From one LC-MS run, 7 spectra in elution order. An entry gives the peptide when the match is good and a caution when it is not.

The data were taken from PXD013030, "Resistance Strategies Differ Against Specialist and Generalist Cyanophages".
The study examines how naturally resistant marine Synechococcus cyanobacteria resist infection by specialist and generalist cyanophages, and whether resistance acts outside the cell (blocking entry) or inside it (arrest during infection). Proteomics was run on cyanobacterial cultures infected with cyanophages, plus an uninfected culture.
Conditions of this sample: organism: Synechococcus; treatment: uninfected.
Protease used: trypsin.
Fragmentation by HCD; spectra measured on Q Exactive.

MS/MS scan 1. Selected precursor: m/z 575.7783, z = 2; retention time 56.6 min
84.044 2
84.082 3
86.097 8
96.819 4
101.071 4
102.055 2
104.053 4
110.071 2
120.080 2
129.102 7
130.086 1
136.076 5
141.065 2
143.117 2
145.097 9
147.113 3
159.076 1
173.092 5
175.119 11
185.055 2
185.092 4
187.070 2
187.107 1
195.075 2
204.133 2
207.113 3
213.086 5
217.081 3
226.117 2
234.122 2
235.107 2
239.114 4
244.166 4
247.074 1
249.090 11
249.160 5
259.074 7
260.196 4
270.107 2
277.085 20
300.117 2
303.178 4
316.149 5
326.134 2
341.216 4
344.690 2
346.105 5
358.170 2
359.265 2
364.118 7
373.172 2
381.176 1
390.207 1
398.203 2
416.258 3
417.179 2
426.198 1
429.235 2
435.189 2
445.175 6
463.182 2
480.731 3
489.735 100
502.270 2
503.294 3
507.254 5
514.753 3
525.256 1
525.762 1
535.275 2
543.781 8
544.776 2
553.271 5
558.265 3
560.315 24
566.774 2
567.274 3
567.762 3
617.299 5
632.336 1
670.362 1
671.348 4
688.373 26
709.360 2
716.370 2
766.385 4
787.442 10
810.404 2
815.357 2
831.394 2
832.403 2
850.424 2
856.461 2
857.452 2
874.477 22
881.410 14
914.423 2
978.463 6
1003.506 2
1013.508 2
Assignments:
175.119	y1
303.178	y2
416.258	y3
503.294	y4
560.315	y5
688.373	y6
344.690	y6 2+
787.442	y7
874.477	y8
277.085	b2
364.118	b3
463.182	b4
670.362	y6-H2O
671.348	y6-NH3
856.461	y8-H2O
857.452	y8-NH3
213.086	b2-CH4SO
259.074	b2-H2O
300.117	b3-CH4SO
346.105	b3-H2O
445.175	b4-H2O
249.090	a2
435.189	a4
543.781	parent-CH4SO 2+
566.774	parent-H2O 2+
316.149	int ESV
84.044	immonium E-H2O
86.097	immonium L/I
101.071	immonium Q
102.055	immonium E
104.053	immonium M
567.274	parent-H2O 2+ iso1
Suggested sequence: M[+15.9949]ESVQGSIQR (confidence 0.99)
Monoisotopic mass: 1149.5448 Da
Cleavages seen: 8 of 9

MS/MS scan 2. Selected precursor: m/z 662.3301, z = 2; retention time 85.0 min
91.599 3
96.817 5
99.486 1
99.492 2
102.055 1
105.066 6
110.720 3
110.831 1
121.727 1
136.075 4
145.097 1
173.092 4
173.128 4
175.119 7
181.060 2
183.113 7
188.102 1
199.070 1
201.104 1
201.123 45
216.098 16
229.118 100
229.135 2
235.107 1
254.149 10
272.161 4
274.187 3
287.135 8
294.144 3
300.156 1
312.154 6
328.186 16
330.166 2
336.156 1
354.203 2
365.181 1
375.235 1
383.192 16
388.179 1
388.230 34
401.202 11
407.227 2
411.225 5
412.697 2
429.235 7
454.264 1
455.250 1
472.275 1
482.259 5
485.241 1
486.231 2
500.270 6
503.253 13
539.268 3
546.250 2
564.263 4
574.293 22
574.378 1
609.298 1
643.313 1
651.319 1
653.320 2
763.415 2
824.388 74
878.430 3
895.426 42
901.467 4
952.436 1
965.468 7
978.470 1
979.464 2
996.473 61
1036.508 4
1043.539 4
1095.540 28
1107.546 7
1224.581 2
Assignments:
175.119	y1
274.187	y2
388.230	y3
503.253	y4
574.293	y5
824.388	y7
412.697	y7 2+
895.426	y8
996.473	y9
1095.540	y10
1224.581	y11
229.118	b2
328.186	b3
429.235	b4
500.270	b5
486.231	y4-NH3
643.313	y6-H2O
978.470	y9-H2O
539.268	y10-H2O 2+
411.225	b4-H2O
482.259	b5-H2O
201.123	a2
472.275	a5
653.320	parent-H2O 2+
145.097	int TA-CO
173.092	int TA
235.107	int AY
254.149	int VTA-H2O
272.161	int VTA
312.154	int EVT-H2O
330.166	int EVT
336.156	int TAY
401.202	int EVTA
102.055	immonium E
136.075	immonium Y
Suggested sequence: VEVTAYSAN[+0.9840]NVR (confidence 0.98)
Monoisotopic mass: 1322.6466 Da
Cleavages seen: 10 of 11

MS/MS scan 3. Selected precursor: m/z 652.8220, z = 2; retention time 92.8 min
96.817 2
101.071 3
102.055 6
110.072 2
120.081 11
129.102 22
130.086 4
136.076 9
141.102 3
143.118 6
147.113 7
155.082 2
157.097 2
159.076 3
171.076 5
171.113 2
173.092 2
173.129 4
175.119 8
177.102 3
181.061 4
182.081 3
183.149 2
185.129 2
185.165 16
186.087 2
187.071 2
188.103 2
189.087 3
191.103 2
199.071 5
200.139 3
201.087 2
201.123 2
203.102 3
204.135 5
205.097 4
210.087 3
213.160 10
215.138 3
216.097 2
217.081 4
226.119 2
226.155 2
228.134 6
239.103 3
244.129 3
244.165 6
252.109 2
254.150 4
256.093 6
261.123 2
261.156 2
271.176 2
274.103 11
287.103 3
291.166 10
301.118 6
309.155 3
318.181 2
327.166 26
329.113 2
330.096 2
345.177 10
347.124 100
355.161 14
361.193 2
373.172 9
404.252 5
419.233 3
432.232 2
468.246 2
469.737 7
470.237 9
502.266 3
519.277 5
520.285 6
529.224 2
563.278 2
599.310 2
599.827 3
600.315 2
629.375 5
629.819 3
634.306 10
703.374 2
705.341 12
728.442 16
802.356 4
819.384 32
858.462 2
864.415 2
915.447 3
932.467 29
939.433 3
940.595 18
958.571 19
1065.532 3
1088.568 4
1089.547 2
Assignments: nothing assigned
Suggested sequence: no peptide assigned

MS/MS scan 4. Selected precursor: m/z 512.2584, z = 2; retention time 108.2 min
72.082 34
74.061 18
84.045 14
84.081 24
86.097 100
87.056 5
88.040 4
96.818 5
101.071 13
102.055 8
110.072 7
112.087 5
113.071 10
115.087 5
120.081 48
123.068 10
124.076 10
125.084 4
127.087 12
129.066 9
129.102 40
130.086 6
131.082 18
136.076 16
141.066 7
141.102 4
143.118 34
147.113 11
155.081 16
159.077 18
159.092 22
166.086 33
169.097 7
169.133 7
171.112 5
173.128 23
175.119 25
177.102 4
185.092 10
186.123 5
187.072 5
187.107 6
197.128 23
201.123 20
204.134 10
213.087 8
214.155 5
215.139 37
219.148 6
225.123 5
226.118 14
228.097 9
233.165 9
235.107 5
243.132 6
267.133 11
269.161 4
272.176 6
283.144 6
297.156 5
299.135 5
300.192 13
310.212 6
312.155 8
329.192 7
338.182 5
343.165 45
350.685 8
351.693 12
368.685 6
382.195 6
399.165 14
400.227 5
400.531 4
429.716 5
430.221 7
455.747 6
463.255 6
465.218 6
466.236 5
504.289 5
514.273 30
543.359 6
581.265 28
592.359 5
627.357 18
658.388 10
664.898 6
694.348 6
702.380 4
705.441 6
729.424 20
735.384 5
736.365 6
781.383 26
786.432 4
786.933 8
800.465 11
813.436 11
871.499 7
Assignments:
175.119	y1
338.182	y2
466.236	y3
581.265	y4
694.348	y5
781.383	y6
243.132	b2
382.195	y6-H2O 2+
225.123	b2-H2O
312.155	b3-H2O
102.055	a1
215.139	a2
84.045	immonium E-H2O
86.097	immonium L/I
101.071	immonium Q
112.087	immonium R-NH3
136.076	immonium Y
Suggested sequence: EISLS[+27.9949]QYR (confidence 0.75)

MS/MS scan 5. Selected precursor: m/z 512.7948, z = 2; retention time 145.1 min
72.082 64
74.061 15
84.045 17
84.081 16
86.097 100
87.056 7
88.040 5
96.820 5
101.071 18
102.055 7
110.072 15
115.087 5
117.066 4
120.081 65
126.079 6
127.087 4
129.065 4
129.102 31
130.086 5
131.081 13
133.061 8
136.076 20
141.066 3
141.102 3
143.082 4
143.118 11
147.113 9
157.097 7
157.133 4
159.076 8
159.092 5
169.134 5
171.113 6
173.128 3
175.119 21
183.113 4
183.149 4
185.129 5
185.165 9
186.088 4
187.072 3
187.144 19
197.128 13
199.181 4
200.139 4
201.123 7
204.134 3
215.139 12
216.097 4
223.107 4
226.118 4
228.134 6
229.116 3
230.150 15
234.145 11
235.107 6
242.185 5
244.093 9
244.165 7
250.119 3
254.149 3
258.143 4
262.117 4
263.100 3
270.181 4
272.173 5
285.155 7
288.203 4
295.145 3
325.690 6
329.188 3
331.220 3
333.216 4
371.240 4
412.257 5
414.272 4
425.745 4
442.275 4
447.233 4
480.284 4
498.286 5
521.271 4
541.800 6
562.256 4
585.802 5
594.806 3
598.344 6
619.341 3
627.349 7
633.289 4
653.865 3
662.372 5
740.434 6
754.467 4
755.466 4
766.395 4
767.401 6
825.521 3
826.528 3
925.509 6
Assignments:
147.113	y1
234.145	y2
333.216	y3
480.284	y4
627.349	y5
740.434	y6
925.509	y8
157.097	b2
285.155	b3
130.086	y1-NH3
425.745	y7-H2O 2+
129.102	a2
72.082	immonium V
84.045	immonium Q-NH3
84.081	immonium K-NH3
86.097	immonium L/I
101.071	immonium Q
120.081	immonium F
Suggested sequence: VGQLFFVSK (confidence 0.95)
Monoisotopic mass: 1023.5753 Da
Cleavages seen: 8 of 8

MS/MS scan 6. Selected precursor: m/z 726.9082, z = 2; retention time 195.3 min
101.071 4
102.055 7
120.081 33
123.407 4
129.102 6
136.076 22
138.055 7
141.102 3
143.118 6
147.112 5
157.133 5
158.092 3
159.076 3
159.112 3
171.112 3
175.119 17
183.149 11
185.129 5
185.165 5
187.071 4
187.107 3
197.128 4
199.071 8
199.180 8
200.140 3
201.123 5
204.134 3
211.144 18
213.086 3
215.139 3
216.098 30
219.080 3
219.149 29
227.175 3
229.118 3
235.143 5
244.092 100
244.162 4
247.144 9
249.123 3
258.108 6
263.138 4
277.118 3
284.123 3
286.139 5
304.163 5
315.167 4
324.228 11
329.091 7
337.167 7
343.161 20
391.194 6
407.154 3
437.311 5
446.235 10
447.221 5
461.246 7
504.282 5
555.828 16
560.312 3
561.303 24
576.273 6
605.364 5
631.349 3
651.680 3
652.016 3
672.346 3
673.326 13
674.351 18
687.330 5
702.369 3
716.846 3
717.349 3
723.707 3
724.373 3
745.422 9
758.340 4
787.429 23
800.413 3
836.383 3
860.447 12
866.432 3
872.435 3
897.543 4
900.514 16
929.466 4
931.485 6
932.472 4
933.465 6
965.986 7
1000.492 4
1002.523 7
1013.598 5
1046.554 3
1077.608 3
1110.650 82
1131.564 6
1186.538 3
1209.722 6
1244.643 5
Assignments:
175.119	y1
304.163	y2
446.235	y4
674.351	y6
787.429	y7
900.514	y8
1013.598	y9
1110.650	y10
555.828	y10 2+
1209.722	y11
605.364	y11 2+
244.092	b2
343.161	b3
158.092	y1-NH3
216.098	a2
315.167	a3
159.076	int DA-CO
183.149	int PL-CO
187.071	int DA
197.128	int VP
199.180	int LI-CO
201.123	int EV-CO
211.144	int PL
227.175	int LI
229.118	int EV
258.108	int DAA
324.228	int PLI
437.311	int PLIL
102.055	immonium E
Suggested sequence: [+57.0215]-GEVPLILIDAAER (confidence 0.65); else GE[+57.0215]VPLILIDAAER (confidence 0.10)
Too few site-determining ions to place the modification firmly.

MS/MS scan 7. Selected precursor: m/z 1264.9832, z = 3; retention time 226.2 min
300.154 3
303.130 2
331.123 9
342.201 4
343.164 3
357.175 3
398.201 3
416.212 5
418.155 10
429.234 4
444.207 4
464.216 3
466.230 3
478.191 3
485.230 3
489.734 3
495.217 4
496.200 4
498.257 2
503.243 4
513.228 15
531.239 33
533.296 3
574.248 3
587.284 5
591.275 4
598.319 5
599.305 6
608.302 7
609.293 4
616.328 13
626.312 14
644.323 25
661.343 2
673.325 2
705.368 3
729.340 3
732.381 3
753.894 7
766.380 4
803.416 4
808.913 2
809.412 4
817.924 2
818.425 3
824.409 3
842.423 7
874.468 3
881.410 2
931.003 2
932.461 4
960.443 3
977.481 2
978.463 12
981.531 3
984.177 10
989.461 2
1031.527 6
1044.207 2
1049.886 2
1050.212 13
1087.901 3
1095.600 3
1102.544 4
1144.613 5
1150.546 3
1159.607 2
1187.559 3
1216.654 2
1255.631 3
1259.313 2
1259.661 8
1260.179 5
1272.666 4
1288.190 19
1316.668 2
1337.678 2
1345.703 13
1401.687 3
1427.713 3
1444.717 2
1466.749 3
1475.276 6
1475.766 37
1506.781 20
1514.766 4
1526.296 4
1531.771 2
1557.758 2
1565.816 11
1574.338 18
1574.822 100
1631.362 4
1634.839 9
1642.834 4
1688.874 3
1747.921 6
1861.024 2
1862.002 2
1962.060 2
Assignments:
661.343	y5
732.381	y6
803.416	y7
932.461	y8
1031.527	y9
1144.613	y10
1272.666	y11
705.368	y12 2+
1506.781	y13
753.894	y13 2+
1634.839	y14
817.924	y14 2+
1747.921	y15
874.468	y15 2+
1861.024	y16
931.003	y16 2+
1962.060	y17
981.531	y17 2+
1159.607	y20 2+
1259.661	y22 2+
1288.190	y23 2+
1345.703	y24 2+
1475.766	y26 2+
1526.296	y27 2+
1574.822	y28 2+
1631.362	y29 2+
1688.874	y30 2+
416.212	b4
531.239	b5
644.323	b6
842.423	b8
1102.544	b10
1255.631	y11-NH3
808.913	y14-H2O 2+
809.412	y14-NH3 2+
1466.749	y26-H2O 2+
1565.816	y28-H2O 2+
398.201	b4-H2O
513.228	b5-H2O
626.312	b6-H2O
824.409	b8-H2O
503.243	a5
616.328	a6
300.154	int VEA
303.130	int SSQ
331.123	int SQD
342.201	int IVE
357.175	int QDI
418.155	int SSQD
444.207	int SQDI
574.248	int PTPYN[+0.9840]
818.425	y14 2+ iso1
Suggested sequence: LSSQDIPTPYN[+0.9840]GSLENLTIIQPHQIVEAAQQMVR as its M+1 isotope (confidence 0.85)
Monoisotopic mass: 3790.9200 Da
Cleavages seen: 22 of 33